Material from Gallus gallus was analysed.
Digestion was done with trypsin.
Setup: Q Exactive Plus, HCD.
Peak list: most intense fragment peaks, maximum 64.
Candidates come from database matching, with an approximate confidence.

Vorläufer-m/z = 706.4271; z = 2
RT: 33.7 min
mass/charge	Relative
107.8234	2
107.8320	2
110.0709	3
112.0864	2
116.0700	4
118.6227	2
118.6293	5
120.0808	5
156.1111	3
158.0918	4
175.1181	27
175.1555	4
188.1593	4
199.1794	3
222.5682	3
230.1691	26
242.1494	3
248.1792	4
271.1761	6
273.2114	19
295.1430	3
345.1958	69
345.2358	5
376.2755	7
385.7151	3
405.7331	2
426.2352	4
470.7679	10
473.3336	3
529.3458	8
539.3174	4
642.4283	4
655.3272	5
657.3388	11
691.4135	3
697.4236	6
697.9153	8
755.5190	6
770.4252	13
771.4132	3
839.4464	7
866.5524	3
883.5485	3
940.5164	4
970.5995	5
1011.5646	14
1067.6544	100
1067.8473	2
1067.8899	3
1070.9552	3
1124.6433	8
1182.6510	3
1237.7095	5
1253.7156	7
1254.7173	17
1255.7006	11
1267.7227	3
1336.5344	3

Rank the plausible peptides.
1) [+229.1629]-DPSQLIGALIR: 99%

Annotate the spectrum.
y1 +R (175.1181); y5 (529.3458); y6 +I (642.4283); y7 +L (755.5190); y9 +SQ (970.5995); y10 +P (1067.6544); b1 +[+229.1629]-D (345.1958); b4 +PSQ (657.3388); b5 +L (770.4252); b7 +IG (940.5164); b8 +A (1011.5646); b9 +L (1124.6433); y1-17 (158.0918); y2-17 (271.1761); y8-17 (866.5524); precursor-18^2 (697.4236); precursor-17^2 (697.9153); int(QL) (242.1494); int(PSQL) (426.2352); int(PSQLI) (539.3174); immonium R-17 (112.0864); intact tag (230.1691)

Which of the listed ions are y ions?
y1, y5, y6, y7, y9 and y10.

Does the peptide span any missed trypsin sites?
None.